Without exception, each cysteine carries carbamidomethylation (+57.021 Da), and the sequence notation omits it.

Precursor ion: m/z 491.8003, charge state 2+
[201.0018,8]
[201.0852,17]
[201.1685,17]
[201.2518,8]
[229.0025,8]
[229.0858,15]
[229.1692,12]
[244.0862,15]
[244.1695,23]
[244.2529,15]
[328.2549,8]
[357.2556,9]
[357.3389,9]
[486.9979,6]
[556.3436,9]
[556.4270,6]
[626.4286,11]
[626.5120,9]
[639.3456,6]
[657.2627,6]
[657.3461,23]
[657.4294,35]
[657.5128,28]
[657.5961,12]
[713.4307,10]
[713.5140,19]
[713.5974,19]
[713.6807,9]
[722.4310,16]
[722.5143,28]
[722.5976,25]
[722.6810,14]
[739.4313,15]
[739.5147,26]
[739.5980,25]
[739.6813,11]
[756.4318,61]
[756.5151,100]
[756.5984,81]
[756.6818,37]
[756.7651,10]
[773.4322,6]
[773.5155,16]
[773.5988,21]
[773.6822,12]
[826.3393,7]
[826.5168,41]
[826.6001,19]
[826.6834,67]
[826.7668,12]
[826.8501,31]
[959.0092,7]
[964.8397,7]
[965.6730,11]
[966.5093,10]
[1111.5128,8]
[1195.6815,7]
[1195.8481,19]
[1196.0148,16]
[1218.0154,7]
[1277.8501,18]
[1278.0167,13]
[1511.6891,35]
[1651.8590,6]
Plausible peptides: {"GVIENLLPK": "85%", "something else": "15%"}
Modifications: none | Molecular formula: C45H79N11O13 | Calculated monoisotopic mass: 981.5859 Da | Precursor mass error: +0.2 ppm | Matched intensity: 7% | Backbone bonds with an ion: 4 of 8 | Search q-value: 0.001 | Neutral mass: 981.586 Da | Cleavage: one end was not made by the enzyme | Stretches of unproven order: G1-V2, E4-L6, P8-K9
Peak annotations:
244.1695  y2
357.2556  y3
713.4307  y6
826.5168  y7

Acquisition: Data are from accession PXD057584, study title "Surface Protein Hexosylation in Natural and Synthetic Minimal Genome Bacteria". Organisms in this study: Mycoplasmoides genitalium G37 and Mycoplasma mycoides subsp. capri str. GM12. Conditions of this sample: strain: JCVI-Syn3A; material: membrane-enriched cell fraction; genotype: synthetic minimal genome; medium: SP4 medium with 3 mg/mL maltose; time: stationary phase; extract: trypsin/Lys-C digest, C18 cleanup. The protease here was trypsin. Acquisition was done on LTQ Orbitrap Velos Pro.